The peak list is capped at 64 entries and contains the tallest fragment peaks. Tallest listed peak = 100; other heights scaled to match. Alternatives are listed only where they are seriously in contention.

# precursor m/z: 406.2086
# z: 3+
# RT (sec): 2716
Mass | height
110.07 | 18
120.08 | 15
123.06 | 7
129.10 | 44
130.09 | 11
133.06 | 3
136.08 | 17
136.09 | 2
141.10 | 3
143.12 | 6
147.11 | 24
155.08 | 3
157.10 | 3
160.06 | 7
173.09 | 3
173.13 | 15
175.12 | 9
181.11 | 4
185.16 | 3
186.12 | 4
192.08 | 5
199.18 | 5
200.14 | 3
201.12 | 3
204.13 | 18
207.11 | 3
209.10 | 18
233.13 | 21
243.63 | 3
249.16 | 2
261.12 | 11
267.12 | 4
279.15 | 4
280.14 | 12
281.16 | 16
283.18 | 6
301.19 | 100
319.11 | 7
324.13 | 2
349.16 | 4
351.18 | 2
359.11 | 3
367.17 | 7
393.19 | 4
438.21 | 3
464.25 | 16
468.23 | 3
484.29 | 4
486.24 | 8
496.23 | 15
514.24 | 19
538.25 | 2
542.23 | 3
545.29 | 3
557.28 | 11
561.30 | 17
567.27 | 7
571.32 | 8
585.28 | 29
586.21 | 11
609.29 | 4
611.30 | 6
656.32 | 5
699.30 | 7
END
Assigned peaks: 147.11 is y1; 204.13 is y2; 301.19 is y3; 464.25 is y4; 561.30 is y5; 281.16 is y5^2; 209.10 is b2; 280.14 is b3; 367.17 is b4; 514.24 is b5; 585.28 is b6; 656.32 is b7; 129.10 is y1-H2O; 130.09 is y1-NH3; 186.12 is y2-H2O; 283.18 is y3-H2O; 349.16 is b4-H2O; 496.23 is b5-H2O; 567.27 is b6-H2O; 181.11 is a2; 486.24 is a5; 557.28 is a6; 155.08 is internal PG; 233.13 is internal PY-CO; 261.12 is internal PY; 110.07 is immonium H; 120.08 is immonium F; 136.08 is immonium Y
Candidate peptides:
1. AHASFAAPYPGK, 99%
Elemental formula: C57H81N15O15
Error: +0.3 ppm
Cleavages seen: 10 of 11
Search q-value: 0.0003
Organism: Dehalobacter restrictus

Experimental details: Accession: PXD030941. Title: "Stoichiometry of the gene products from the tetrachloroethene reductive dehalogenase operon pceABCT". In terms of species, the sample is from Dehalobacter restrictus. The proteins underwent trypsin digestion. Note that the data were acquired on Orbitrap Exploris 480 with HCD fragmentation.